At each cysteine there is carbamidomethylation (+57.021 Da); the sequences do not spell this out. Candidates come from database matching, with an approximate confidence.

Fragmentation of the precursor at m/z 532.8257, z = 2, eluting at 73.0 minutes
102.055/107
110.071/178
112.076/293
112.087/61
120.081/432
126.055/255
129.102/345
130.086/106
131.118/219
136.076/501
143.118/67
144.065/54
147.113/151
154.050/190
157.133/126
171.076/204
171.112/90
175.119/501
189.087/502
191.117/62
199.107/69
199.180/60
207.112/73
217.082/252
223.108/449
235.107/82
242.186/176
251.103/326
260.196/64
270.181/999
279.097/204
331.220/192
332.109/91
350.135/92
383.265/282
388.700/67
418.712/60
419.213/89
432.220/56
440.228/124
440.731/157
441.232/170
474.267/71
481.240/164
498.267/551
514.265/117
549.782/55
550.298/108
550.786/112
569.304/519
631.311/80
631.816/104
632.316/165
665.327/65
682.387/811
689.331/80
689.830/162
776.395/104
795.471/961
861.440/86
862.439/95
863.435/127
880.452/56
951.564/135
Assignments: y1 (175.119); y4 (498.267); y5 (569.304); y6 (682.387); y7 (795.471); y8 (951.564); b2 (270.181); b3 (383.265); y4-NH3 (481.240); a2 (242.186); imm E (102.055); imm R-NH3 (112.087)
Best hit: IK[Formyl]IIAPPER [moderate] or [Formyl]-IKIIAPPER [very weak]
The site of the modification is ambiguous.
Precursor neutral mass: 1063.637 Da

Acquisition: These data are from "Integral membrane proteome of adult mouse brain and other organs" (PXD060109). This sample is of Mus musculus origin. Membrane preparations extracted with 100 mM Na2CO3 pH 11, pellets solubilized in ComplexioLyte91, short SDS-PAGE, in-gel tryptic digestion; nanoLC C18 reversed-phase, LTQ Orbitrap XL (also Q Exactive HF-X), label-free quantification. Sample details: genotype: wild type; material: kidney; extract: integral membrane fraction (carbonate-extracted); time: adult. The proteins had been digested by trypsin.